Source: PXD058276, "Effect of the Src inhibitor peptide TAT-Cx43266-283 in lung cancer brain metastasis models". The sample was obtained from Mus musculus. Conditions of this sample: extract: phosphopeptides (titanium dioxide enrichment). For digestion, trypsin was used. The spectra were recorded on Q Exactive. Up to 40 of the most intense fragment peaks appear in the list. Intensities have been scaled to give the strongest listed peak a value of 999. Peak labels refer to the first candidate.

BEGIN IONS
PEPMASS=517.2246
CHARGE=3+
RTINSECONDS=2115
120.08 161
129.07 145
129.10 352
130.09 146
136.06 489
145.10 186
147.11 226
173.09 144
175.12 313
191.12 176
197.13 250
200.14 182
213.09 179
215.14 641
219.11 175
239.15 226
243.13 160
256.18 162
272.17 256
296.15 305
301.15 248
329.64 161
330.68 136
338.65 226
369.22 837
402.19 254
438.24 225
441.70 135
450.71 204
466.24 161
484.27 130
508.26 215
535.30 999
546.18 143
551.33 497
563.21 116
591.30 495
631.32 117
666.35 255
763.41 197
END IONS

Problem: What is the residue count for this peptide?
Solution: 12 residues in total.

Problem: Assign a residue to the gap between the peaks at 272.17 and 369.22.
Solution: A difference of 97.05 is observed; it matches proline (P), residue mass 97.05.

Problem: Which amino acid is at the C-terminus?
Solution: Arginine (R).

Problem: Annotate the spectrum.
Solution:
y1 175.12
y2 272.17
y3 369.22
b2 256.18
b4 508.26
y4-98 438.24
y5-98 551.33
y6-98 666.35
y7-98 763.41
b2-17 239.15
b2-17^2 120.08
b5-98 591.30
b5-98^2 296.15
b7-98^2 402.19
internal PD 213.09

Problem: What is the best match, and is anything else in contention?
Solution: VRHDT(+79.97)PDLS(+79.97)PPR, 99%

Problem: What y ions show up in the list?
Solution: y1, y2 and y3.

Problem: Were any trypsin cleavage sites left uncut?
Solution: Count: 1. Location: after R2.